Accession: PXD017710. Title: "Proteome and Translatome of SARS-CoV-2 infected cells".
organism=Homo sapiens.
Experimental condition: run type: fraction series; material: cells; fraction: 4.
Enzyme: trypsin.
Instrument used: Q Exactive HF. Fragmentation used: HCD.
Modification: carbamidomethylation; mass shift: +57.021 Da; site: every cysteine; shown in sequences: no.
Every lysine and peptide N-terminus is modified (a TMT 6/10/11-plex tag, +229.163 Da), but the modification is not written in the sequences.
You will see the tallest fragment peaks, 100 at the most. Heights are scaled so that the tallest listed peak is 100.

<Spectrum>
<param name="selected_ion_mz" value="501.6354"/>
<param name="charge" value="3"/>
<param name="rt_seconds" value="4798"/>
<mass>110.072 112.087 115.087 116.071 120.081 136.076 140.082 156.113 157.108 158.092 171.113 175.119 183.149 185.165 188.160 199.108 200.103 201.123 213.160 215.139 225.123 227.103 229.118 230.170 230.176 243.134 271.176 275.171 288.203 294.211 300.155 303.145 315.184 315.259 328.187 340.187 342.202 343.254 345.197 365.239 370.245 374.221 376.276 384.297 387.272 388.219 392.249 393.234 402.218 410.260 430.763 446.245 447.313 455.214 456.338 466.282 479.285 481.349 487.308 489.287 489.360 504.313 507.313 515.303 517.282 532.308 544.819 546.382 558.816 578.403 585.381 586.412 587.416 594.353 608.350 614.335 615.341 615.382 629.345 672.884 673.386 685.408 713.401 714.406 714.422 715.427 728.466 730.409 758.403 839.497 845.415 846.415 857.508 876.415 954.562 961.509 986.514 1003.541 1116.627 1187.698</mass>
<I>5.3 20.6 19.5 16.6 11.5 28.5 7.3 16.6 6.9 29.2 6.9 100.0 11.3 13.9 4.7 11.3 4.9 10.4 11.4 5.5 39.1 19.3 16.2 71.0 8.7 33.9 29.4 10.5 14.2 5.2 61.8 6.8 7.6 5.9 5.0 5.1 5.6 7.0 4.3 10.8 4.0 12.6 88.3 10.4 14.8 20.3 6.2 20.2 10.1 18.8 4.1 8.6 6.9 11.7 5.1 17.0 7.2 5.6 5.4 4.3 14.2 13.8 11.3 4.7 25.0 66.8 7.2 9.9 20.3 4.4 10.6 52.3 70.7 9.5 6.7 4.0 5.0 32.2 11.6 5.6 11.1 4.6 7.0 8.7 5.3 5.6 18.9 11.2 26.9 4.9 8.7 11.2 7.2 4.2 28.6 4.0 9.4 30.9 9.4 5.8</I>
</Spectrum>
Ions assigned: 175.119: y1 +R | 288.203: y2 +L | 387.272: y3 +V | 615.382: y5 +DL | 728.466: y6 +L | 857.508: y7 +E | 954.562: y8 +P | 393.234: b1 +Y | 275.171: b2 2+ +R | 388.219: b4 2+ +PE | 1003.541: b6 +LD | 1116.627: b7 +L | 558.816: b7 2+ | 608.350: b8 2+ +V | 157.108: y1-H2O | 158.092: y1-NH3 | 271.176: y2-NH3 | 370.245: y3-NH3 | 839.497: y7-H2O | 532.308: b2-NH3 | 315.184: b3-NH3 2+ | 758.403: b4-NH3 | 986.514: b6-NH3 | 365.239: a1 | 328.187: int(DLV) | 340.187: int(PEL) | 342.202: int(LDL) | 455.214: int(PELD) | 112.087: immonium R-NH3 | 136.076: immonium Y | 230.170: cleaved tag
Ranked matches: {"YRPELDLVLR": "very high, 99%"}
Modified residues: only the fixed ones
Elemental formula: C66[13C]4H116N17[15N]O18
Precursor mass error: +1.6 ppm
Matched intensity: 42%
Bond coverage: 9 of 9
Protein: ATP-binding cassette sub-family C member 2 (ABCC2, Q92887)
Measured neutral mass: 1501.884 Da
Residues whose order the peaks leave open: none